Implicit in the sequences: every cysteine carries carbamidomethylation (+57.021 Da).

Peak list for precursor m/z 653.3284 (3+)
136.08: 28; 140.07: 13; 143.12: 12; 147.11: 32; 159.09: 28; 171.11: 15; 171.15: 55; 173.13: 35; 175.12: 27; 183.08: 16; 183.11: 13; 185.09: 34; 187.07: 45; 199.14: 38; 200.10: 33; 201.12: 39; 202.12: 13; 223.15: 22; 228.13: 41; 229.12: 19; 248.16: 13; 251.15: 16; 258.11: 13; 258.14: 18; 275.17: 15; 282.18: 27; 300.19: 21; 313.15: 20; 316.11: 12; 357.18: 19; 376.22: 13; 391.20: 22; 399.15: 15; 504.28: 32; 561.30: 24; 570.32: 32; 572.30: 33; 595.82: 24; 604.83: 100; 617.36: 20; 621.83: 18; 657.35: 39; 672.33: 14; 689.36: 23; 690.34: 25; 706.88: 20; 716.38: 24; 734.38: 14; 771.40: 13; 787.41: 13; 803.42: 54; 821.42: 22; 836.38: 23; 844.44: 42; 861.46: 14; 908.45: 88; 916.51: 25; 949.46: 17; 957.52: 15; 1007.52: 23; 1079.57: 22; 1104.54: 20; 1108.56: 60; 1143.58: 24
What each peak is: 147.11 y1 +K | 716.38 y9 | 787.41 y10 +A | 844.44 y11 +G | 957.52 y12 +L | 1143.58 y14 +GE | 572.30 y14(2+) | 621.83 y15(2+) +V | 657.35 y16(2+) +A | 706.88 y17(2+) +V | 771.40 y18(2+) +E | 399.15 b4-H2O
Likeliest peptide: ETGEEVAVGELGAGGGGAGGRK
Confidence: very likely
Alternative assignments: none close
Modifications: none
Formula: C79H132N26O32
Bonds covered: 10 of 21
Observed mass: 1956.963 Da
Probably co-isolated: LNYLLEEEKR [z=2] - 175.12 y1 | 228.13 b2 | 391.20 b3 | 504.28 b4 | 561.30 y4 | 617.36 b5 | 690.34 y5 | 803.42 y6 | 1079.57 y8

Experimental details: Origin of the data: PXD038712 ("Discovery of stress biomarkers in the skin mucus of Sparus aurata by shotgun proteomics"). Species sampled: Sparus aurata. Sample conditions: material: skin mucus; treatment: hypoxia. The enzyme used for digestion was trypsin. Mass spectrometer used: Q Exactive.